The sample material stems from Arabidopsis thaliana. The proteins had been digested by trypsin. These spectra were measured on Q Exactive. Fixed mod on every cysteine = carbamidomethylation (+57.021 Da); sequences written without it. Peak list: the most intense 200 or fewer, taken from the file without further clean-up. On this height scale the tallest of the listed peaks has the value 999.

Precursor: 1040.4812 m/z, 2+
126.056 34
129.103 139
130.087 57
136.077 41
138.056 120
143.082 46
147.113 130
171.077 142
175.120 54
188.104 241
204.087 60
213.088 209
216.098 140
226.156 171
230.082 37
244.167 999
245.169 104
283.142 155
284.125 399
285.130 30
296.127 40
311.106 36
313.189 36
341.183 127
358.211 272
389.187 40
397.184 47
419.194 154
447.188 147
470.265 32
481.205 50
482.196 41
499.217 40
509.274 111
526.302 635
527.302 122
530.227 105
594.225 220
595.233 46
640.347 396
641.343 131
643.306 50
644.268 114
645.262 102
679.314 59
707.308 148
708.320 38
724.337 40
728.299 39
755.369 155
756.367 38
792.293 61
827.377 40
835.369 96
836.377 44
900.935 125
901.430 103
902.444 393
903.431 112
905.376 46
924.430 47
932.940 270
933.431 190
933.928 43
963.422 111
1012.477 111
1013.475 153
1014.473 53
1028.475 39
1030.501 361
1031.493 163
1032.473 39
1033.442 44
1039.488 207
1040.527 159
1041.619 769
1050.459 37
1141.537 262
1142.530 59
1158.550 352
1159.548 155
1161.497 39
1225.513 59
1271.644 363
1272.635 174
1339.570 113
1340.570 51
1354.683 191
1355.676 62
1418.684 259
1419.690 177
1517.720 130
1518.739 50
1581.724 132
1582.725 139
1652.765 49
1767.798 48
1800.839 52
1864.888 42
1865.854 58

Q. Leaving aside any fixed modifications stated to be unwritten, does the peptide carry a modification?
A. Yes, specifically oxidation on M7.

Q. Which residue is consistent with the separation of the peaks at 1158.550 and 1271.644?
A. Difference 113.094, in line with leucine or isoleucine (L/I) (residue mass 113.084).

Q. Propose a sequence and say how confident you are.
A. NTPDAYM(ox)LQQFDNPANPK
Estimated confidence: very strong, 99%

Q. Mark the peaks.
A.
244.167  y2
526.302  y5
284.125  internal PDA
640.347  y6
902.444  y8
1271.644  y11
1030.501  y9
1158.550  y10
358.211  y3
932.940  y16 2+
1141.537  y10-NH3
1418.684  y12
188.104  a2
594.225  internal PDAYM(ox)
213.088  internal PD
1354.683  y12-CH4SO
1419.690  y12 M+1
226.156  y2-H2O
755.369  y7
283.142  internal NPA
1159.548  y10 M+1
1013.475  y9-NH3
707.308  internal PDAYM(ox)L
447.188  internal PDAY
216.098  b2
129.103  y1-H2O
1582.725  y13 M+1
1581.724  y13
147.113  y1
341.183  y3-NH3
900.935  y16-CH4SO 2+
527.302  y5 M+1
644.268  b6-H2O
509.274  y5-NH3
1012.477  y9-H2O
245.169  y2 M+1
901.430  y16-CH4SO 2+ M+1
645.262  b6-NH3
1355.676  y12-CH4SO M+1
792.293  b7-NH3
130.087  y1-NH3
1014.473  y9-NH3 M+1
481.205  b5-H2O
1652.765  y14
1767.798  y15
924.430  y16-NH3 2+
397.184  internal NPAN
905.376  b8-NH3
595.233  internal PDAYM(ox) M+1
1033.442  b9-NH3
1864.888  y16
482.196  b5-NH3
136.077  imm. Y
389.187  internal M(ox)LQ
296.127  b3-NH3
499.217  b5
1161.497  b10-NH3
756.367  y7 M+1
1050.459  b9
311.106  internal YM(ox)
285.130  internal PDA M+1

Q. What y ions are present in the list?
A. y1, y2, y3, y5, y6, y7, y8, y9, y10, y11, y12, y13, y14, y15 and y16.